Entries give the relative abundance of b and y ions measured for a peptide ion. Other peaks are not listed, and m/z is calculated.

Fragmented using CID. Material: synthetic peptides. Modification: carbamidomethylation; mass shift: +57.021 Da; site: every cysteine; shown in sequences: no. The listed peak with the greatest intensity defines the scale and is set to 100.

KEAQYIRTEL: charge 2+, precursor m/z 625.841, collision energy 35
258.145;7 (b2)
329.182;7 (b3)
362.192;2 (y3)
445.248;7 (b7++)
457.241;3 (b4)
495.772;7 (b8++)
518.293;46 (y4)
560.293;97 (b9++)
631.377;33 (y5)
733.388;15 (b6)
794.441;62 (y6)
889.489;8 (b7)
922.499;30 (y7)
990.537;2 (b8)
993.536;100 (y8)
1119.579;1 (b9)
1122.579;75 (y9)

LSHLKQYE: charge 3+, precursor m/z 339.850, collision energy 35
148.060;10 (y1)
201.123;1 (b2)
226.137;2 (b4++)
290.184;4 (b5++)
311.124;3 (y2)
354.214;4 (b6++)
409.214;11 (y6++)
435.745;42 (b7++)
451.266;2 (b4)
452.730;100 (y7++)
567.277;2 (y4)
579.361;1 (b5)
680.361;2 (y5)

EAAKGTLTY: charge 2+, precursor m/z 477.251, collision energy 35
182.081;100 (y1)
283.129;66 (y2)
377.211;17 (y7++)
386.714;5 (b8++)
396.213;15 (y3)
554.282;22 (y5)
671.372;7 (b7)
682.377;7 (y6)
753.414;10 (y7)
772.420;24 (b8)

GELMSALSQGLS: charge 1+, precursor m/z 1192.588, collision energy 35
491.246;2 (y5)
518.228;1 (b5)
589.265;3 (b6)
604.330;4 (y6)
675.367;3 (y7)
702.349;15 (b7)
762.399;4 (y8)
789.381;11 (b8)
893.440;3 (y9)
917.440;23 (b9)
974.461;28 (b10)
1006.524;4 (y10)
1087.545;100 (b11)
1135.566;1 (y11)

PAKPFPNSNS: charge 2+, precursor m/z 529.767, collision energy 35
169.097;7 (b2)
220.093;6 (y2)
271.160;3 (b5++)
297.192;31 (b3)
307.125;4 (y3)
319.687;1 (b6++)
376.708;4 (b7++)
394.245;4 (b4)
420.224;66 (b8++)
421.168;9 (y4)
445.722;8 (y8++)
477.246;100 (b9++)
481.241;14 (y9++)
518.221;64 (y5)
541.313;51 (b5)
638.366;10 (b6)
665.289;5 (y6)
752.409;19 (b7)
762.342;92 (y7)
839.441;19 (b8)
890.437;24 (y8)
953.484;4 (b9)
961.474;11 (y9)

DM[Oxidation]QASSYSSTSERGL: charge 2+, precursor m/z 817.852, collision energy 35
263.070;7 (b2)
345.224;14 (y3)
375.193;2 (y7++)
391.128;16 (b3)
462.165;36 (b4)
474.267;16 (y4)
549.197;12 (b5)
561.299;48 (y5)
622.791;2 (y12++)
636.229;7 (b6)
662.347;32 (y6)
686.821;17 (y13++)
723.794;23 (b13++)
749.379;56 (y7)
752.304;19 (b14++)
760.338;32 (y14++)
799.293;79 (b7)
836.411;100 (y8)
886.325;17 (b8)
973.357;7 (b9)
999.474;50 (y9)
1074.404;9 (b10)
1086.506;55 (y10)
1161.436;4 (b11)
1173.538;78 (y11)
1244.575;30 (y12)
1290.479;5 (b12)
1372.634;14 (y13)

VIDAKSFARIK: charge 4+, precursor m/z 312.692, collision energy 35
213.160;7 (b2)
283.848;2 (y7+++)
307.679;74 (b6++)
328.187;23 (b3)
345.870;45 (y9+++)
361.221;16 (y6++)
367.885;1 (b10+++)
383.564;100 (y10+++)
416.298;1 (y3)
425.269;3 (y7++)
460.787;6 (y8++)
518.301;5 (y9++)

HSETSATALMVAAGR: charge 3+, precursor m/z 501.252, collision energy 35
175.119;3 (y1)
232.140;21 (y2)
303.178;48 (y3)
354.141;2 (b3)
357.656;1 (b7++)
359.207;5 (y7++)
374.215;47 (y4)
393.175;16 (b8++)
394.726;3 (y8++)
445.250;3 (y9++)
449.717;41 (b9++)
455.188;4 (b4)
473.283;48 (y5)
480.768;4 (y10++)
515.237;46 (b10++)
564.771;89 (b11++)
574.808;2 (y12++)
600.290;100 (b12++)
604.324;30 (y6)
613.258;3 (b6)
635.808;61 (b13++)
639.330;1 (y13++)
664.319;8 (b14++)
682.846;7 (y14++)
714.305;2 (b7)
717.408;6 (y7)
785.342;16 (b8)
788.445;1 (y8)
889.492;1 (y9)
898.427;15 (b9)
1029.467;3 (b10)

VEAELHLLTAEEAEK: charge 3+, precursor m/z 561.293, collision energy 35
229.118;8 (b2)
340.174;1 (b6++)
389.185;1 (y7++)
396.716;2 (b7++)
453.258;3 (b8++)
570.798;1 (y10++)
605.278;2 (y5)
627.340;4 (y11++)
676.315;3 (y6)
679.341;1 (b6)
691.862;5 (y12++)
727.380;100 (y13++)
777.362;9 (y7)
792.425;23 (b7)
890.447;3 (y8)
1003.531;1 (y9)

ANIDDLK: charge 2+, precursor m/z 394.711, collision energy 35
147.113;9 (y1)
186.087;47 (b2)
260.197;39 (y2)
299.171;18 (b3)
302.171;3 (y5++)
359.193;5 (y6++)
375.224;16 (y3)
414.198;2 (b4)
490.251;64 (y4)
529.225;26 (b5)
603.335;100 (y5)
642.309;4 (b6)
717.378;6 (y6)